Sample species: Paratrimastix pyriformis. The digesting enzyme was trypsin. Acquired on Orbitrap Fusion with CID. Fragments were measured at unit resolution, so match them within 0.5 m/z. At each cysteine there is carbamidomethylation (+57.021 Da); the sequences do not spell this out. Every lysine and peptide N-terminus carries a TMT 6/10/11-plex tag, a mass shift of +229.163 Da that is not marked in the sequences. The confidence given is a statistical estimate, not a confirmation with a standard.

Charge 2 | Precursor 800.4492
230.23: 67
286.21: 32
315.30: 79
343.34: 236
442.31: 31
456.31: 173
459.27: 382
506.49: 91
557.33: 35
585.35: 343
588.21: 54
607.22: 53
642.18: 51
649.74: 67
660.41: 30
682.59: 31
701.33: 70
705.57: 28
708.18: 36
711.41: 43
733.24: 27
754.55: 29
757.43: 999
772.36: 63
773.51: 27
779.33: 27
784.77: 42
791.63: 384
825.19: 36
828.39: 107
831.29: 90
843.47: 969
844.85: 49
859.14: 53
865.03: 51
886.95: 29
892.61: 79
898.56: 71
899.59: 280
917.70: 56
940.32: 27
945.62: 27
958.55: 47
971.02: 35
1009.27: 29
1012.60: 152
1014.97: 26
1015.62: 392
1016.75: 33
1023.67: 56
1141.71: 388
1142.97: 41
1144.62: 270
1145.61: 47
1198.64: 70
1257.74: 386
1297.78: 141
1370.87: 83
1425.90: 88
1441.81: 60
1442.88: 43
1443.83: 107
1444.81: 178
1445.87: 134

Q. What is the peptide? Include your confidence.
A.
1. LLEGDAALEGVQR, probability 99%

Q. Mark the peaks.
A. 757.43 -> b(5), 843.47 -> y(8), 1015.62 -> y(10), 1141.71 -> b(9), 1257.74 -> y(12), 791.63 -> prec-H2O++, 459.27 -> y(4), 585.35 -> b(3), 899.59 -> b(7), 1144.62 -> y(11), 343.34 -> b(1), 456.31 -> b(2), 1012.60 -> b(8), 1297.78 -> b(11), 828.39 -> b(6), 1425.90 -> b(12), 315.30 -> a(1), 1198.64 -> b(10), 701.33 -> y(6), 772.36 -> y(7), 588.21 -> y(5), 958.55 -> y(9), 1145.61 -> y(11) 13C, 557.33 -> a(3), 1016.75 -> y(10) 13C, 286.21 -> y(2)-NH3, 442.31 -> y(4)-NH3, 754.55 -> y(7)-H2O, 773.51 -> y(7) 13C

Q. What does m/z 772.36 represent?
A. The peak at m/z 772.36 is y(7): the last 7 residues (ALEGVQR), charge 1+.

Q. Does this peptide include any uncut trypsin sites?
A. Missed cleavages: none.

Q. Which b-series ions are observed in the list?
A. b1, b2, b3, b5, b6, b7, b8, b9, b10, b11 and b12.